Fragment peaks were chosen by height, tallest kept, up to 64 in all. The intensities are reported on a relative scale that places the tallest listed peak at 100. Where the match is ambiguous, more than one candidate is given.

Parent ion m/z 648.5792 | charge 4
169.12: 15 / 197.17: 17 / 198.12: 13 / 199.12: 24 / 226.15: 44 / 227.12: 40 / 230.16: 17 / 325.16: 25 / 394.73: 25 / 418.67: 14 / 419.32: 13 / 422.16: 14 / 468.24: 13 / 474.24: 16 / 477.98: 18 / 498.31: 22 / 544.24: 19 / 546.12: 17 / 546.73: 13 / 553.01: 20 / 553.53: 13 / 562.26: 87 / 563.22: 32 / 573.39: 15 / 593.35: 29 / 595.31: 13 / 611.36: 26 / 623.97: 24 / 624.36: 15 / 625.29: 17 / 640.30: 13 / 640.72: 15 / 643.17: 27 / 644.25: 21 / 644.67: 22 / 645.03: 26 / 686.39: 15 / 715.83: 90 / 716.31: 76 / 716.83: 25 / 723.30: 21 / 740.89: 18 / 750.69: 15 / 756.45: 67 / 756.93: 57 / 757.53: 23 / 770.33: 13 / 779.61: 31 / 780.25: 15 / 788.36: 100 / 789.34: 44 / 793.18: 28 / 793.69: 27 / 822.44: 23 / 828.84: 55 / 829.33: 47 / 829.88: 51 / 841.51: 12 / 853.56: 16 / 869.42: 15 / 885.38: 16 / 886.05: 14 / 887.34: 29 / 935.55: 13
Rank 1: VPQPGNTKIPEPGC[+57.0215]TKVPEPGC[+57.0215]TK
Match confidence: 99%
Alternative assignments: none
Modifications: carbamidomethylation on C14 and carbamidomethylation on C22
Elemental formula: C111H183N31O36S2
Monoisotopic mass: 2590.2883 Da
Mass error: -0.3 ppm
Intensity explained: 43%
Backbone bonds with an ion: 10 of 23
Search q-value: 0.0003
Source protein: Small proline-rich protein 3 (SPRR3, Q9UBC9)
Species: Homo sapiens
Residues the ladder does not order: V1-P2, G5-N6, T7-K8, P10-E11, P12-K16, P18-E19, P20-K24
Marked peaks: a2 169.12 | b2 197.17 | y2-H2O 230.16 | b3 325.16 | y7++ 394.73 | b4 422.16 | b9++ 468.24 | y5-H2O 544.24 | y5 562.26 | y5 iso1 563.22 | b6 593.35 | y13++ 715.83 | y21+++ 756.45 | y7-H2O 770.33 | y7 788.36 | y7 iso1 789.34 | b8 822.44 | y15++ 828.84 | y8-H2O 869.42 | y16++ 885.38 | y8 887.34 | b9 935.55

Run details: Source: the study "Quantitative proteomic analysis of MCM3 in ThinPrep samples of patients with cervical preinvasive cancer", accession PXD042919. Sample from Homo sapiens. Proteins were digested with trypsin. Fragment masses are of low resolution, good to about 0.5 m/z.